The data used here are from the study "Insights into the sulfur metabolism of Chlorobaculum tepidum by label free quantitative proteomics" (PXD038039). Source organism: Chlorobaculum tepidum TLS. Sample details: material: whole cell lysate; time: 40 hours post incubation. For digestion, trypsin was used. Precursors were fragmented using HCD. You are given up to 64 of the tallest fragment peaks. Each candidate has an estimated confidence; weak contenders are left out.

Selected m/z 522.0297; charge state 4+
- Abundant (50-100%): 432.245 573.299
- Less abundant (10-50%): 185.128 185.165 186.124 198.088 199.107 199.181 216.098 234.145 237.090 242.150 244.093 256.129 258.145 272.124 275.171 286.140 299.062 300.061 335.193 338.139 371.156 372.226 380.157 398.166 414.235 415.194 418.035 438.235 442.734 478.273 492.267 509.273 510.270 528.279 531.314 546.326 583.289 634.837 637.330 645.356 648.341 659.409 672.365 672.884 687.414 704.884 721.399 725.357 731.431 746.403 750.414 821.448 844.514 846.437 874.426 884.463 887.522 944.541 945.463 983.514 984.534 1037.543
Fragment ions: y2 234.15 | y3 335.19 | y4 432.25 | y5 531.31 | y6 645.36 | y7 746.40 | b2 185.13 | b7 721.40 | b8 884.46 | b8²⁺ 442.73 | b9²⁺ 492.27 | b12²⁺ 634.84 | y4-H2O 414.24 | int. GDA 244.09 | int. DGV 272.12 | int. IGD 286.14
Rank 1: ALKHDGVYVIGDATNVPTSK
Est. probability: 0.99
Chemical formula: C92H149N25O30 | Calculated monoisotopic mass: 2084.0902 Da | Precursor error: -0.3 ppm | Share of listed intensity explained: 28% | Bonds covered: 11 of 19 | From protein: Sulfide dehydrogenase, flavoprotein subunit, putative (CT1025, Q8KDM1) | Taxon: Chlorobaculum tepidum | Neutral mass: 2084.090 Da